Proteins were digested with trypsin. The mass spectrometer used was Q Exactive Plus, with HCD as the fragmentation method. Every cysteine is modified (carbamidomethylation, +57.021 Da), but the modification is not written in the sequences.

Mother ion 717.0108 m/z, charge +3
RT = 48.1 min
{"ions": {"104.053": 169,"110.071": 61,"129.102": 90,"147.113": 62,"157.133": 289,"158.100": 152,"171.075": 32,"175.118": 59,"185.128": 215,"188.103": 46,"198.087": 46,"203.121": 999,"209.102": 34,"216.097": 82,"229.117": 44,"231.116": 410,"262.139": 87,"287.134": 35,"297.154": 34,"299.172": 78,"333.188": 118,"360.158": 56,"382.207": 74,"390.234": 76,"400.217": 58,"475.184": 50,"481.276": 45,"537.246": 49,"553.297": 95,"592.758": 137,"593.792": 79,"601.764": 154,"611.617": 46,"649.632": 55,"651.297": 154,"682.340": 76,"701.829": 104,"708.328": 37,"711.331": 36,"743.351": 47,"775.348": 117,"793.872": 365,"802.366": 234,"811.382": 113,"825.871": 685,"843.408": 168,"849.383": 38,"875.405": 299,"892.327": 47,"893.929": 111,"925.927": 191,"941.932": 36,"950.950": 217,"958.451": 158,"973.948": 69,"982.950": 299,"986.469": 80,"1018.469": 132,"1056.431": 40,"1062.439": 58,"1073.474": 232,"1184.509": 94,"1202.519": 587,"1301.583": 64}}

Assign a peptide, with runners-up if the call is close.
LANTVTM(+15.99)SELRDPQEDSAR (confidence 99%)

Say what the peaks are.
175.118: y1, 333.188: y3, 802.366: y7, 537.246: y9(2+), 593.792: y10(2+), 701.829: y12(2+), 775.348: y13(2+), 825.871: y14(2+), 875.405: y15(2+), 925.927: y16(2+), 982.950: y17(2+), 1018.469: y18(2+), 185.128: b2, 299.172: b3, 400.217: b4, 216.097: y4-NH3(2+), 743.351: y13-CH4SO(2+), 793.872: y14-CH4SO(2+), 843.408: y15-CH4SO(2+), 893.929: y16-CH4SO(2+), 950.950: y17-CH4SO(2+), 973.948: y17-H2O(2+), 986.469: y18-CH4SO(2+), 382.207: b4-H2O, 481.276: b5-H2O, 157.133: a2, 711.331: precursor-NH3(3+), 287.134: int(ANT), 104.053: imm M
Further peaks fit a co-eluting peptide: MVEDFEEYKDK [z=2] - 147.113: y1, 231.116: b2, 262.139: y2, 360.158: b3, 390.234: y3, 475.184: b4, 553.297: y4, 682.340: y5, 811.382: y6, 958.451: y7, 1073.474: y8, 1202.519: y9, 1301.583: y10